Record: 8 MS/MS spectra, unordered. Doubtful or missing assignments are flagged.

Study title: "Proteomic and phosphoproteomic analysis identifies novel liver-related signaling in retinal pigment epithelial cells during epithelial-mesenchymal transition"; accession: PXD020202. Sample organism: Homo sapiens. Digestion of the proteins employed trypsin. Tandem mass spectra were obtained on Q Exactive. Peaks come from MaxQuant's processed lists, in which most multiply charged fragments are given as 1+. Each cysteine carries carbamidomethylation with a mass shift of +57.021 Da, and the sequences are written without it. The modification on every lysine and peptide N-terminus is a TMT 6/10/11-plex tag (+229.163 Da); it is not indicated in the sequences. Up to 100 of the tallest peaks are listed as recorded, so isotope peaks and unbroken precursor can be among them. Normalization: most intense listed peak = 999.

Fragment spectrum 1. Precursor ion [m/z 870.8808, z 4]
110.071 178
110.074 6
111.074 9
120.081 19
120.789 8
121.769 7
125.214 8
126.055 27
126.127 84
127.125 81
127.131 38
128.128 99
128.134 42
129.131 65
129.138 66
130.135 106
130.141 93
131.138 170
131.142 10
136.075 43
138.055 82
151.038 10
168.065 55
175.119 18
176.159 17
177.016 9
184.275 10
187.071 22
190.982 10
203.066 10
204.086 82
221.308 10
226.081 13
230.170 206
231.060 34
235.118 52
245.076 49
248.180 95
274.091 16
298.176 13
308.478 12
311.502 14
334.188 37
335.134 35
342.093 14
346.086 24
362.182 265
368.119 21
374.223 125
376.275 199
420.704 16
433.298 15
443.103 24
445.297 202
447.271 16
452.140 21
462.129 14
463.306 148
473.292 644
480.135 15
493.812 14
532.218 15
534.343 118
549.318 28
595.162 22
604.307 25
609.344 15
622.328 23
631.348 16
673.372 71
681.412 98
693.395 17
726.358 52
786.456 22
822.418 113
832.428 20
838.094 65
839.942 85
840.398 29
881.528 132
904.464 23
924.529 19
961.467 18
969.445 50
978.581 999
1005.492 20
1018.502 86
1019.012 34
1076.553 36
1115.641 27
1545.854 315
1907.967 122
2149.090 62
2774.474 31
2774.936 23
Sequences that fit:
#1 SGVSS(ph)DNEDDDDEEDGNYLHPSLFASK, 45%
#2 SGVS(ph)SDNEDDDDEEDGNYLHPSLFASK, 25%
#3 SGVSSDNEDDDDEEDGNY(ph)LHPSLFASK, 15%
Taxon: Homo sapiens
Ion assignments (first sequence): 110.071 -> Imm-H; 111.074 -> Imm-H iso1; 120.081 -> Imm-F; 126.127 -> tag reporter; 127.125 -> tag reporter; 127.131 -> tag reporter; 128.128 -> tag reporter; 128.134 -> tag reporter; 129.131 -> tag reporter; 129.138 -> tag reporter; 130.135 -> tag reporter; 130.141 -> tag reporter; 131.138 -> tag reporter; 131.142 -> tag reporter; 136.075 -> Imm-Y; 203.066 -> int(DD-CO); 230.170 -> cleaved tag; 231.060 -> int(DD); 235.118 -> int(HP); 245.076 -> int(ED); 298.176 -> int(PSL); 335.134 -> int(GNY); 346.086 -> int(DDD); 374.223 -> b2; 376.275 -> y1; 445.297 -> a3; 463.306 -> y2; 473.292 -> b3; 534.343 -> y3; 549.318 -> y8-H2O++; 681.412 -> y4; 881.528 -> y6; 978.581 -> y7; 1115.641 -> y8

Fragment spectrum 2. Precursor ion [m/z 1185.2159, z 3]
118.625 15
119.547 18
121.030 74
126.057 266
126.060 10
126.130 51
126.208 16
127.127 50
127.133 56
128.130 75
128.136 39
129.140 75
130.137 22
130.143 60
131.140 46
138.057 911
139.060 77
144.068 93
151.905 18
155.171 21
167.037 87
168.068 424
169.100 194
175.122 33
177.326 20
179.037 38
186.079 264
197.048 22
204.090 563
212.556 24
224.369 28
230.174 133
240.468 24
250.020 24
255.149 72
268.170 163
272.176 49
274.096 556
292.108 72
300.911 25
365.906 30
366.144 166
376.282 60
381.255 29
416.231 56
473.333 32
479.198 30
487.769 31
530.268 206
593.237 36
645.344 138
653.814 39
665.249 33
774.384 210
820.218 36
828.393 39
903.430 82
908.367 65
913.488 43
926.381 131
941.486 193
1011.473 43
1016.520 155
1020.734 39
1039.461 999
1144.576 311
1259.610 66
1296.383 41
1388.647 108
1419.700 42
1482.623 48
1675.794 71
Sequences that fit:
#1 ACS(ph)PSNIPAVIITDMGTQEDGALEETQGSPR, 90%
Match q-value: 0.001; Taxon: Homo sapiens
Ion assignments: 126.130 -> tag reporter; 127.127 -> tag reporter; 127.133 -> tag reporter; 128.130 -> tag reporter; 128.136 -> tag reporter; 129.140 -> tag reporter; 130.137 -> tag reporter; 130.143 -> tag reporter; 131.140 -> tag reporter; 175.122 -> y1; 230.174 -> cleaved tag; 255.149 -> y2-NH3; 268.170 -> int(PAV); 272.176 -> y2; 381.255 -> int(IPAV); 416.231 -> y4; 530.268 -> b3-H3PO4; 645.344 -> y6; 774.384 -> y7; 828.393 -> b6-H3PO4; 903.430 -> y8; 908.367 -> b6-H2O; 926.381 -> b6; 941.486 -> b7-H3PO4; 1011.473 -> a7; 1016.520 -> y9; 1039.461 -> b7; 1144.576 -> y11; 1259.610 -> y12; 1388.647 -> y13; 1419.700 -> b11

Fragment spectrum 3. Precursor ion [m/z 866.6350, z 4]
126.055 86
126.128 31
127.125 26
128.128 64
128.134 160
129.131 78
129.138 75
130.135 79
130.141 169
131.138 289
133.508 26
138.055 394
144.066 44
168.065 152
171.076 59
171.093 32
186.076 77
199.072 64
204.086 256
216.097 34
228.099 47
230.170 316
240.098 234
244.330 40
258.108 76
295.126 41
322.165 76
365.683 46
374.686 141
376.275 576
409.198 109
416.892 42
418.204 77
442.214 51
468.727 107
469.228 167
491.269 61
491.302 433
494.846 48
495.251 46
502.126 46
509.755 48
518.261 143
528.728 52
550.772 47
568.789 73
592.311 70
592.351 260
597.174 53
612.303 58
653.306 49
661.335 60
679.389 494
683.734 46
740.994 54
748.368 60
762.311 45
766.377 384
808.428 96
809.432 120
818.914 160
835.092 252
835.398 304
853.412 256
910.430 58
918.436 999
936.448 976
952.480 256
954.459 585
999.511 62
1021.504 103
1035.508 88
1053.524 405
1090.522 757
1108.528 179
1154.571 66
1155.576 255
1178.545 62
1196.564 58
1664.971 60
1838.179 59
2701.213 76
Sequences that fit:
#1 SSSTSSSTVTSSAGSEQQNQSSS(ph)GSESTDK, 55%
#2 SSSTSSSTVTS(ph)SAGSEQQNQSSSGSESTDK, 20%
#3 SSSTSSSTVTSSAGSEQQNQSS(ph)SGSESTDK, 10%
Taxon: Homo sapiens
Ion assignments (first sequence): 126.128 -> tag reporter; 127.125 -> tag reporter; 128.128 -> tag reporter; 128.134 -> tag reporter; 129.131 -> tag reporter; 129.138 -> tag reporter; 130.135 -> tag reporter; 130.141 -> tag reporter; 131.138 -> tag reporter; 216.097 -> int(QS); 230.170 -> cleaved tag; 240.098 -> int(EQ-H2O); 258.108 -> int(EQ); 376.275 -> y1; 491.269 -> b3; 491.302 -> y2; 592.311 -> b4; 592.351 -> y3; 661.335 -> b5-H2O; 679.389 -> y4; 748.368 -> b6-H2O; 766.377 -> b6; 808.428 -> y5; 835.398 -> b7-H2O; 853.412 -> b7; 936.448 -> b8-H2O; 952.480 -> y7; 954.459 -> b8; 1021.504 -> y8-H3PO4; 1035.508 -> b9-H2O; 1053.524 -> b9; 1108.528 -> y9-H3PO4; 1154.571 -> b10

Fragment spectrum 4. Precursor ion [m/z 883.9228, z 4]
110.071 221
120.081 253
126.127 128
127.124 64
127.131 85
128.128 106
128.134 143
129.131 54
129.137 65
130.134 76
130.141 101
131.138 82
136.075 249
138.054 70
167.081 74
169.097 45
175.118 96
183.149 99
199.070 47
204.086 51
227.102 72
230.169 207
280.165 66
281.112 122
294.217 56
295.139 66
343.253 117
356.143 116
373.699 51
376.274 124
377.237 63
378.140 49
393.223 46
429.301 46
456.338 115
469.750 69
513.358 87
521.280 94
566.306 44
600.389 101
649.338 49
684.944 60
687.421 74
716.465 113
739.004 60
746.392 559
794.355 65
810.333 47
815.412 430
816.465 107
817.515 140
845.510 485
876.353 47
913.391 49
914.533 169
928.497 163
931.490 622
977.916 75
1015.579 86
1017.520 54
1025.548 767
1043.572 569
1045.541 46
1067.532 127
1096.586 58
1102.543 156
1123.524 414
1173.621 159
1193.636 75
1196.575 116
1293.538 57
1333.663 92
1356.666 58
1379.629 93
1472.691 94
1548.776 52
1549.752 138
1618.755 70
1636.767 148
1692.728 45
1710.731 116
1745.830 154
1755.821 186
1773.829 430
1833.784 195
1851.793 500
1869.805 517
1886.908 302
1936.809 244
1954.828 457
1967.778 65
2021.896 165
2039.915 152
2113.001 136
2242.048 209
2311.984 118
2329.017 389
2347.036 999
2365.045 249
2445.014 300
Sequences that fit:
#1 LLGSSEDLSSDSESHLPEEPAPLS(ph)PQQAFR, 99%
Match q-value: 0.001; Taxon: Homo sapiens
Ion assignments: 110.071 -> Imm-H; 120.081 -> Imm-F; 126.127 -> tag reporter; 127.124 -> tag reporter; 127.131 -> tag reporter; 128.128 -> tag reporter; 128.134 -> tag reporter; 129.131 -> tag reporter; 129.137 -> tag reporter; 130.134 -> tag reporter; 130.141 -> tag reporter; 131.138 -> tag reporter; 169.097 -> int(PA); 175.118 -> y1; 227.102 -> int(PE); 230.169 -> cleaved tag; 343.253 -> b1; 356.143 -> int(PEE); 373.699 -> y6++; 378.140 -> int(PLS(ph)); 393.223 -> y3; 456.338 -> b2; 513.358 -> b3; 521.280 -> y4; 600.389 -> b4; 649.338 -> y5; 687.421 -> b5; 746.392 -> y6; 815.412 -> y7-H3PO4; 816.465 -> b6; 913.391 -> y7; 928.497 -> y8-H3PO4; 931.490 -> b7; 1025.548 -> y9-H3PO4; 1096.586 -> y10-H3PO4; 1123.524 -> y9; 1193.636 -> y11-H3PO4; 1196.575 -> b21-H2O++; 1333.663 -> b11; 1548.776 -> y14-H3PO4; 1618.755 -> b14-H2O; 1636.767 -> b14; 1745.830 -> a15; 1755.821 -> b15-H2O; 1773.829 -> b15; 1886.908 -> b16; 2113.001 -> b18; 2242.048 -> b19

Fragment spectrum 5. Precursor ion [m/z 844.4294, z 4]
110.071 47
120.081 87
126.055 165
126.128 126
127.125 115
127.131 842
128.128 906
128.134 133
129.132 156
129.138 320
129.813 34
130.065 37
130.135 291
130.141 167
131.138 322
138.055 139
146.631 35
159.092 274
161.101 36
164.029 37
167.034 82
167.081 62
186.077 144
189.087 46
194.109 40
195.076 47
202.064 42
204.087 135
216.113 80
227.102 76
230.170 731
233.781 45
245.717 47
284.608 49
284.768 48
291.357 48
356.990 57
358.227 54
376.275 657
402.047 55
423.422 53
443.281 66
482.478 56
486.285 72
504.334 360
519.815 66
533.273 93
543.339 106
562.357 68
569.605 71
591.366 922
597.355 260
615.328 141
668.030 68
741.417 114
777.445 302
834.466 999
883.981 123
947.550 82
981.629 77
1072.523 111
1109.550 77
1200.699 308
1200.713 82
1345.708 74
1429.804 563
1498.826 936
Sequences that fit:
#1 GAGAELKDTQS(ph)PSTCSEGLLGWSQK, 50%
#2 GAGAELKDTQSPSTCS(ph)EGLLGWSQK, 15%
#3 GAGAELKDTQSPS(ph)TCSEGLLGWSQK, 15%
#4 GAGAELKDTQSPST(ph)CSEGLLGWSQK, 10%
Taxon: Homo sapiens
Ion assignments (first sequence): 126.128 -> tag reporter; 127.125 -> tag reporter; 127.131 -> tag reporter; 128.128 -> tag reporter; 128.134 -> tag reporter; 129.132 -> tag reporter; 129.138 -> tag reporter; 130.135 -> tag reporter; 130.141 -> tag reporter; 131.138 -> tag reporter; 159.092 -> Imm-W; 189.087 -> int(ST); 230.170 -> cleaved tag; 358.227 -> b2; 376.275 -> y1; 486.285 -> b4; 504.334 -> y2; 543.339 -> b7++; 591.366 -> y3; 615.328 -> b5; 777.445 -> y4; 834.466 -> y5; 947.550 -> y6; 1200.699 -> b8; 1429.804 -> b10; 1498.826 -> b11-H3PO4

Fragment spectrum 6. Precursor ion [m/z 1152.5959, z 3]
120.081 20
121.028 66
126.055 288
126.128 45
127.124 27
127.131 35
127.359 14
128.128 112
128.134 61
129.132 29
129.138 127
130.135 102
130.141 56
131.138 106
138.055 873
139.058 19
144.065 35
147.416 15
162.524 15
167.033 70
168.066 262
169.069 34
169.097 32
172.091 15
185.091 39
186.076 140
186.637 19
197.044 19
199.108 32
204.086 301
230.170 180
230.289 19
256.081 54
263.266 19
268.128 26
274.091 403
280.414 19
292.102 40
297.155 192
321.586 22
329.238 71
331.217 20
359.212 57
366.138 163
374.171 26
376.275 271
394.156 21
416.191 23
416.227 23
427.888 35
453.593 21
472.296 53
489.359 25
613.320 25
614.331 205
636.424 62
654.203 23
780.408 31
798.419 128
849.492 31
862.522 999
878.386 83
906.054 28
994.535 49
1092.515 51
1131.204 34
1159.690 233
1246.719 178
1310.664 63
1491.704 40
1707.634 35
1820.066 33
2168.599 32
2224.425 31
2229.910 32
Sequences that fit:
#1 VSES(ph)PSPVTTNTPAQFASVSPTVPEFLK, 80%
#2 VS(ph)ESPSPVTTNTPAQFASVSPTVPEFLK, 5%
#3 VSESPS(ph)PVTTNTPAQFASVSPTVPEFLK, 5%
Taxon: Homo sapiens
Ion assignments (first sequence): 120.081 -> Imm-F; 126.128 -> tag reporter; 127.124 -> tag reporter; 127.131 -> tag reporter; 128.128 -> tag reporter; 128.134 -> tag reporter; 129.132 -> tag reporter; 129.138 -> tag reporter; 130.135 -> tag reporter; 130.141 -> tag reporter; 131.138 -> tag reporter; 169.097 -> int(PA); 185.091 -> int(PS); 199.108 -> int(TP); 230.170 -> cleaved tag; 297.155 -> int(PAQ); 329.238 -> b1; 374.171 -> int(PEF); 376.275 -> y1; 472.296 -> y6-H2O++; 489.359 -> y2; 614.331 -> b4-H3PO4; 636.424 -> y3; 798.419 -> b6-H3PO4; 862.522 -> y5; 878.386 -> b6-H2O; 994.535 -> b8-H3PO4; 1092.515 -> b8; 1159.690 -> y8; 1246.719 -> y9; 1310.664 -> b11-H3PO4

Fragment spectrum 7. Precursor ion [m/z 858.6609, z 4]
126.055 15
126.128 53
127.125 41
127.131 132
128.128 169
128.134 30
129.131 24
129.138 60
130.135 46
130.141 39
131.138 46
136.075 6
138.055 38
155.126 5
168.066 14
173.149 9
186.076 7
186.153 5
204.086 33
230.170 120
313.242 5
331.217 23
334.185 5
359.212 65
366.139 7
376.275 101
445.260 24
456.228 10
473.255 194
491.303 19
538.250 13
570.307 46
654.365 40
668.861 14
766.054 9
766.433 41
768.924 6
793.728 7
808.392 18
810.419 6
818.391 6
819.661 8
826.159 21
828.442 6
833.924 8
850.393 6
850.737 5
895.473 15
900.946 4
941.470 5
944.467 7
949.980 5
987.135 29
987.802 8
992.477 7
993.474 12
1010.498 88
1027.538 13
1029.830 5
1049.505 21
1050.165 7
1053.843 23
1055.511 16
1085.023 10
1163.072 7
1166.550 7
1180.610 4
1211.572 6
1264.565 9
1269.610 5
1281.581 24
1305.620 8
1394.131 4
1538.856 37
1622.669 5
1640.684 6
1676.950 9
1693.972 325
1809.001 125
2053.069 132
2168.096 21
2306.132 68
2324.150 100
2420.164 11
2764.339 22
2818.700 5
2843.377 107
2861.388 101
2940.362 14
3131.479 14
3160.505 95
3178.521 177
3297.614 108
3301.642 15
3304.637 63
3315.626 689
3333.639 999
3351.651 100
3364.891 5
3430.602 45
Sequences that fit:
#1 ENPPVEDSS(ph)DEDDKRNQGNLYDK, 55%
#2 ENPPVEDS(ph)SDEDDKRNQGNLYDK, 40%
Taxon: Homo sapiens
Ion assignments (first sequence): 126.128 -> tag reporter; 127.125 -> tag reporter; 127.131 -> tag reporter; 128.128 -> tag reporter; 128.134 -> tag reporter; 129.131 -> tag reporter; 129.138 -> tag reporter; 130.135 -> tag reporter; 130.141 -> tag reporter; 131.138 -> tag reporter; 136.075 -> Imm-Y; 230.170 -> cleaved tag; 331.217 -> a1; 359.212 -> b1; 376.275 -> y1; 445.260 -> a2; 456.228 -> b2-NH3; 473.255 -> b2; 491.303 -> y2; 538.250 -> int(PPVED); 570.307 -> b3; 654.365 -> y3; 668.861 -> y9++; 766.433 -> b5; 895.473 -> b6; 987.135 -> y21+++; 993.474 -> b7-NH3; 1010.498 -> b7; 1166.550 -> b9-H3PO4; 1180.610 -> y8; 1211.572 -> y16++; 1281.581 -> b10-H3PO4; 1640.684 -> b13-H3PO4; 1676.950 -> y10-NH3; 1693.972 -> y10; 1809.001 -> y11; 2053.069 -> y13; 2168.096 -> y14; 2324.150 -> y16-H3PO4; 2764.339 -> y20-H3PO4; 2861.388 -> y21-H3PO4

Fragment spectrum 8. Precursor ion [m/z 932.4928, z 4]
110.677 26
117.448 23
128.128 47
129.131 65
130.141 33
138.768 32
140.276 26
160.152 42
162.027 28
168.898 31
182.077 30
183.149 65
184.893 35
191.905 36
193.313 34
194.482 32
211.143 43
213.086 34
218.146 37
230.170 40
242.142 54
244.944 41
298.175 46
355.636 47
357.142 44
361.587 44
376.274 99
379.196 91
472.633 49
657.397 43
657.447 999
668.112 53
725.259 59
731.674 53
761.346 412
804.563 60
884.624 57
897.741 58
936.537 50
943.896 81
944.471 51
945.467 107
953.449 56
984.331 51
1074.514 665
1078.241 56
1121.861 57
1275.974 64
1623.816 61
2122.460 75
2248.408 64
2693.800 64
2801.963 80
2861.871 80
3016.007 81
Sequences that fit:
#1 SEAEDLAEPLSSTEGVAPLSQAPS(ph)PLAIPAIK, 35%
#2 SEAEDLAEPLS(ph)STEGVAPLSQAPSPLAIPAIK, 5%
#3 SEAEDLAEPLSS(ph)TEGVAPLSQAPSPLAIPAIK, 5%
#4 SEAEDLAEPLSSTEGVAPLS(ph)QAPSPLAIPAIK, 5%
Ion assignments (first sequence): 128.128 -> tag reporter; 129.131 -> tag reporter; 130.141 -> tag reporter; 183.149 -> int(PL-CO); 211.143 -> int(PL); 230.170 -> cleaved tag; 298.175 -> int(PLS); 376.274 -> y1; 657.447 -> y4; 761.346 -> b5; 945.467 -> b7; 1074.514 -> b8